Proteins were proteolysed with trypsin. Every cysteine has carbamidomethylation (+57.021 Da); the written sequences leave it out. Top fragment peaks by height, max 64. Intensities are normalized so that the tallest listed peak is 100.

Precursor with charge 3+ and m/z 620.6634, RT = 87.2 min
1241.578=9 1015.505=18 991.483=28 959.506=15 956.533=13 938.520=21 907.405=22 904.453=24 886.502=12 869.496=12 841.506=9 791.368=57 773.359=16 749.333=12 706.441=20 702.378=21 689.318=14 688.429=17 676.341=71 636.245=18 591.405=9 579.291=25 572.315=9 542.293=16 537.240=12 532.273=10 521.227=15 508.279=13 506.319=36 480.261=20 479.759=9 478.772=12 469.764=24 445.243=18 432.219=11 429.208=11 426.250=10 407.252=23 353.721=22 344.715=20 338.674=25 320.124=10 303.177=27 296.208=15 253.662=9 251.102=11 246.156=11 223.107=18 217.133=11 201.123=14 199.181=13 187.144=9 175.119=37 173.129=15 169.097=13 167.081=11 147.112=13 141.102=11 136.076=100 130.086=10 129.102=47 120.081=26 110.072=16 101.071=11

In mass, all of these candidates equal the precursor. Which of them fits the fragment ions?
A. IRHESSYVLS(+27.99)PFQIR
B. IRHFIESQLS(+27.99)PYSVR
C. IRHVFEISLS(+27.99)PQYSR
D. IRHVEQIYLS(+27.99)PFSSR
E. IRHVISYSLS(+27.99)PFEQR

Choice E (IRHVISYSLS(+27.99)PFEQR). Matched fragment ions of the b and y series: 2 for A, 2 for B, 4 for C, 4 for D and 18 for E.

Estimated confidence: 90%
Identified fragments: 136.076 (immonium Y) | 676.341 (y(5)) | 791.368 (y(6)) | 175.119 (y(1)) | 506.319 (b(4)) | 991.483 (y(8)) | 303.177 (y(2)) | 120.081 (immonium F) | 338.674 (y(5)^2) | 579.291 (y(4)) | 904.453 (y(7)) | 469.764 (b(8)-H2O^2) | 407.252 (b(3)) | 353.721 (b(6)^2) | 938.520 (b(8)-H2O) | 706.441 (b(6)) | 344.715 (b(6)-H2O^2) | 223.107 (internal SY-CO) | 688.429 (b(6)-H2O) | 773.359 (y(6)-H2O) | 110.072 (immonium H) | 173.129 (internal IS-CO) | 201.123 (internal IS) | 956.533 (b(8)) | 869.496 (b(7)) | 478.772 (b(8)^2) | 101.071 (immonium Q) | 251.102 (internal SY) | 432.219 (y(3)) | 426.250 (b(7)-H2O^2) | 841.506 (a(7)) | 1241.578 (y(10)) | 253.662 (b(4)^2)